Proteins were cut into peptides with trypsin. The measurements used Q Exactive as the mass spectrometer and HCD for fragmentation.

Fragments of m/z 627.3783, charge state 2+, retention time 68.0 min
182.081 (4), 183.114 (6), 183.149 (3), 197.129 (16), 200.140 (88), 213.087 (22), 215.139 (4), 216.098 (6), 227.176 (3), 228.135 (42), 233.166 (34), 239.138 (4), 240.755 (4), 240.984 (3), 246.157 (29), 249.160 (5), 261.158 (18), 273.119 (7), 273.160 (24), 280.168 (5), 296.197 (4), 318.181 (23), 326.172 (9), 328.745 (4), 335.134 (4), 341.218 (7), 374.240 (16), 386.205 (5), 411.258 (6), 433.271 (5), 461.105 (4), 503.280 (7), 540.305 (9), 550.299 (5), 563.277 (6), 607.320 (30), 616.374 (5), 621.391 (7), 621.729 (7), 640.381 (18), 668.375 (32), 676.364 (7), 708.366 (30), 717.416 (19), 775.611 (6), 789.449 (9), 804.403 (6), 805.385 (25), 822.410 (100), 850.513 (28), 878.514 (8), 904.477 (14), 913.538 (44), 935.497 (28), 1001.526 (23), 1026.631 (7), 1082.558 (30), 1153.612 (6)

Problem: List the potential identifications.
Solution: NIIPVTLELGGK
Reliability: very strong

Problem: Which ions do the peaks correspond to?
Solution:
a2: 200.140
b2: 228.135
y3: 261.158
b3: 341.218
y4: 374.240
y5: 503.280
internal-PVTLE: 540.305
y6: 616.374
y7: 717.416
y9: 913.538
y10: 1026.631

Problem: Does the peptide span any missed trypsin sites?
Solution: None present.

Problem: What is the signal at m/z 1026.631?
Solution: m/z 1026.631 is assigned as y10, that is, the last 10 residues (IPVTLELGGK), charge 1+.

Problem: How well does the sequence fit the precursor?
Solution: The theoretical m/z is 627.3768, which gives an error of +2.4 ppm.